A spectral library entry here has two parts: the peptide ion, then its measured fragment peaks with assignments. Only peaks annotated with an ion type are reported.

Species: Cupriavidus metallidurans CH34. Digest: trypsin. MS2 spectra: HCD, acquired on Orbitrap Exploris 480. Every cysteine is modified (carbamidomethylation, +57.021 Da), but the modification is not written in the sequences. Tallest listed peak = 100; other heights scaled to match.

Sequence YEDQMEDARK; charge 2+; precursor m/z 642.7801
136.08/100% (immonium Y);
147.11/9% (y1);
244.09/14% (internal DQ);
265.12/45% (a2);
293.11/21% (b2);
374.25/27% (y3);
408.14/8% (b3);
430.21/4% (y7-H2O²⁺);
430.70/10% (y7-NH3²⁺);
489.28/8% (y4);
618.32/14% (y5);
749.36/24% (y6);
859.41/4% (y7-H2O);
860.39/13% (y7-NH3);
877.41/15% (y7);
992.45/35% (y8);
1103.48/4% (y9-H2O);
1121.50/9% (y9)
ID confidence: 99%

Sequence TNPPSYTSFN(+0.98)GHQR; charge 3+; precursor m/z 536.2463
157.10/22% (internal PS-CO);
167.08/11% (internal PS-H2O);
167.12/7% (internal PP-CO);
175.12/38% (y1);
185.09/34% (internal PS);
188.10/13% (a2);
195.11/9% (internal PP);
198.09/8% (b2-H2O);
199.07/23% (b2-NH3);
216.10/71% (b2);
220.62/12% (y3²⁺);
223.11/19% (internal SY-CO);
249.13/25% (y4²⁺);
251.10/10% (internal SY);
282.15/12% (internal PPS);
303.18/20% (y2);
306.65/25% (y5²⁺);
330.14/12% (internal PSY-H2O);
348.16/10% (internal PSY);
380.18/10% (y6²⁺);
432.20/14% (y11³⁺);
440.24/14% (y3);
445.21/11% (internal PPSY);
449.21/7% (internal PSYT);
464.55/19% (y12³⁺);
474.22/8% (y8²⁺);
480.23/7% (y4-NH3);
497.26/97% (y4);
546.25/10% (internal PPSYT);
590.26/7% (y10-H2O²⁺);
595.26/15% (y5-NH3);
599.27/9% (y10²⁺);
612.28/100% (y5);
633.29/17% (internal PPSYTS);
638.79/8% (y11-H2O²⁺);
647.79/30% (y11²⁺);
696.32/44% (y12²⁺);
759.35/34% (y6);
846.38/44% (y7);
947.43/42% (y8);
1110.50/21% (y9);
1197.53/31% (y10);
1294.57/15% (y11)
ID confidence: 99%